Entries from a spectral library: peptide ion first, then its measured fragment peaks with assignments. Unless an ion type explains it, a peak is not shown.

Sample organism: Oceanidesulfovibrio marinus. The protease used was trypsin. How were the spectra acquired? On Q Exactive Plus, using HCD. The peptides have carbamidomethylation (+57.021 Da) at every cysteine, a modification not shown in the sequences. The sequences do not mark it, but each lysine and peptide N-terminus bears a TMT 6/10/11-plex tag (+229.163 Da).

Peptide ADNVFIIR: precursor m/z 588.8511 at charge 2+
112.0871	82 immonium R-NH3
120.0809	222 immonium F
158.0921	166 y1-NH3
175.1188	1000 y1
230.1698	589 cleaved tag
271.1757	188 y2-NH3
416.2342	150 b2
629.3440	149 b4
761.4683	129 y6
776.4124	234 b5
889.4932	238 b6
1002.5748	61 b7
Assignment confidence: very high